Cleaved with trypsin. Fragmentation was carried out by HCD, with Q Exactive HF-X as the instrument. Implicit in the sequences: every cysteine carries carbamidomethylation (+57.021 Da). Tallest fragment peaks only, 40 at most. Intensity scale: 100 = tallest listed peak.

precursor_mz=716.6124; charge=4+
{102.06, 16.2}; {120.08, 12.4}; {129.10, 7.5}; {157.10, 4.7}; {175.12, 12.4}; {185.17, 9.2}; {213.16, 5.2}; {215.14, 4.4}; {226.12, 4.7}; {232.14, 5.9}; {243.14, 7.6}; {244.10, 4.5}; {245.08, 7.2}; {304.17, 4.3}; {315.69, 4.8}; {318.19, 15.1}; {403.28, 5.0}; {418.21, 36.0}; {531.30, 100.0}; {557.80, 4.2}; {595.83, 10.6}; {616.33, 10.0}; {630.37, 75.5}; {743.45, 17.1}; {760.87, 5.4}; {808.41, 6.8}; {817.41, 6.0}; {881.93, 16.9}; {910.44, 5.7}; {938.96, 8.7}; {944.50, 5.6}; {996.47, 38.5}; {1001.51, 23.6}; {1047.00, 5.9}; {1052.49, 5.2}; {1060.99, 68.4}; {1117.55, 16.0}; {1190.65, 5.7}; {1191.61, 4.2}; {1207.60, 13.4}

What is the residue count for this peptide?
The peptide is 25 residues long.

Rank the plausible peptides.
GVEVWLDRDHPESIEGGDELVLNER (confident, 99%)

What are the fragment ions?
- y(1), 175.12
- y(2), 304.17
- y(3), 418.21
- y(4), 531.30
- y(5), 630.37
- y(5)²⁺, 315.69
- y(6), 743.45
- b(2), 157.10
- b(10), 1207.60
- b(13)²⁺, 760.87
- b(14)²⁺, 817.41
- b(15)²⁺, 881.93
- b(16)²⁺, 910.44
- b(17)²⁺, 938.96
- b(18)²⁺, 996.47
- b(19)²⁺, 1060.99
- b(20)²⁺, 1117.55
- b(14)-H2O²⁺, 808.41
- b(19)-NH3²⁺, 1052.49
- a(2), 129.10
- internal LV-CO, 185.17
- internal LV, 213.16
- internal IE-CO, 215.14
- internal IE, 243.14
- internal NE, 244.10
- internal DE, 245.08
- immonium E, 102.06